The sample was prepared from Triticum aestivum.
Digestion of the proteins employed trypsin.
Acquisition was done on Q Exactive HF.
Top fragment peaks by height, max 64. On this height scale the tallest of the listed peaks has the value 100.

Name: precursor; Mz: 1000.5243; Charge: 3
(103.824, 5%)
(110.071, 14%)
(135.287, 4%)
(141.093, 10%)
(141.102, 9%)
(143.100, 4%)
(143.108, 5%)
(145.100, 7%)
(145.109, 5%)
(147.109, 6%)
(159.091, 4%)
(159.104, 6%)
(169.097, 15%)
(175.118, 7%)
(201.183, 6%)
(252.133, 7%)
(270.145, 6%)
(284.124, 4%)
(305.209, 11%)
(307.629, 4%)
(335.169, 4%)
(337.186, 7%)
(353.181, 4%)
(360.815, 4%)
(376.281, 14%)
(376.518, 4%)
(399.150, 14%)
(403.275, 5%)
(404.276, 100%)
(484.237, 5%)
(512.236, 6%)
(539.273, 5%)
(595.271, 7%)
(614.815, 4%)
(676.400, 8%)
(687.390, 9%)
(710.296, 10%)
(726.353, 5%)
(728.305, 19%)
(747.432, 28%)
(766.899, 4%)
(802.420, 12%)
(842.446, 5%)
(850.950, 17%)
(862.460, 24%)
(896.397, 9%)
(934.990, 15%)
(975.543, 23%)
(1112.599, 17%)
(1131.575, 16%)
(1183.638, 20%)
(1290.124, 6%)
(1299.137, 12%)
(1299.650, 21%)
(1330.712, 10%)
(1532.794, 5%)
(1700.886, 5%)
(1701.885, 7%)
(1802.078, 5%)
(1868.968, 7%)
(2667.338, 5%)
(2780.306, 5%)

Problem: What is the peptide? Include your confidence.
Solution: [iTRAQ8plex]-VPADDLTDPAPATTFAHLDATTVLSR (99%)

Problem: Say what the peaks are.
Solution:
m/z 110.071: immonium H
m/z 141.102: int(PA-CO)
m/z 169.097: int(PA)
m/z 175.118: y1
m/z 252.133: int(PAT-H2O)
m/z 270.145: int(PAT)
m/z 284.124: int(PAD)
m/z 305.209: whole tag
m/z 337.186: int(PAPA)
m/z 376.281: a1
m/z 399.150: int(PADD)
m/z 404.276: b1
m/z 512.236: int(PADDL)
m/z 676.400: y6
m/z 687.390: b4
m/z 747.432: y7
m/z 766.899: y14++
m/z 802.420: b5
m/z 850.950: y16++
m/z 862.460: y8
m/z 934.990: y18++
m/z 975.543: y9
m/z 1112.599: y10
m/z 1131.575: b8
m/z 1183.638: y11
m/z 1290.124: y25-NH3++
m/z 1299.650: b10
m/z 1330.712: y12
m/z 1532.794: y14
m/z 1700.886: y16
m/z 1701.885: y16 isotope
m/z 1868.968: y18

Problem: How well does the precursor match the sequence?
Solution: Error in ppm: -1.5 (calculated m/z 1000.5258).

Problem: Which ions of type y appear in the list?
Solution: y1, y6, y7, y8, y9, y10, y11, y12, y14, y16 and y18.